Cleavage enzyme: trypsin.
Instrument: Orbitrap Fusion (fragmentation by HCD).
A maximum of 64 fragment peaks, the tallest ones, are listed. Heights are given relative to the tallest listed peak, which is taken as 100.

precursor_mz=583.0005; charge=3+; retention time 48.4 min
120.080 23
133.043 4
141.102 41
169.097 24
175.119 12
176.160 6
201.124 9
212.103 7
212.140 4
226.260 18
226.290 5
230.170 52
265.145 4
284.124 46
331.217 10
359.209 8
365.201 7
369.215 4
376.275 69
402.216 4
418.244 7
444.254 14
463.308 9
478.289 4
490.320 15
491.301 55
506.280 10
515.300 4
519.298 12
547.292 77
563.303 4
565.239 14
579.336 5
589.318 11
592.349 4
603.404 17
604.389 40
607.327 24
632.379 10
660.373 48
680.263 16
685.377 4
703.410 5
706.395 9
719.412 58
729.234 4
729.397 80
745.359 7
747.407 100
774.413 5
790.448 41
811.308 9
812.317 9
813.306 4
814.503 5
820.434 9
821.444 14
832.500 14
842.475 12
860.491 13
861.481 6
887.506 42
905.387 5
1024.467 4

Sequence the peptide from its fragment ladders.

A neutral mass of 1745.980 Da follows from the precursor at m/z 583.0005 with charge 3+.

The y series is read from the C-terminus and starts from water plus a proton (19.018):
y1 376.275: +357.257 = K(+229.16)
y2 491.301: +115.026 = D
y3 604.389: +113.088 = L/I
y4 719.412: +115.023 = D
y5 790.448: +71.036 = A
y6 887.506: +97.058 = P
From the final y ion to the whole peptide (MH+): 859.48 = unidentified residues

In the b series, reading runs from the N-terminus and begins at a proton (1.007):
b1 331.217: +330.210 = T with the terminal +229.16
b2 418.244: +87.027 = S
b3 547.292: +129.048 = E
b4 660.373: +113.081 = L/I
b5 747.407: +87.034 = S
b6 860.491: +113.084 = L/I

[TMT6plex]-TSEISIPADLDK[TMT6plex] matches; calculated mass 1745.982 Da. These steps cannot tell L from I.

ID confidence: 0.99
Labelled peaks:
141.102: internal PA-CO
169.097: internal PA
201.124: internal IS
230.170: tag ion
284.124: internal PAD
331.217: b_1
369.215: internal SIPA
376.275: y_1
418.244: b_2
444.254: y_6²⁺
491.301: y_2
519.298: a_3
547.292: b_3
604.389: y_3
632.379: a_4
660.373: b_4
719.412: y_4
729.397: b_5-H2O
747.407: b_5
790.448: y_5
832.500: a_6
842.475: b_6-H2O
860.491: b_6
887.506: y_6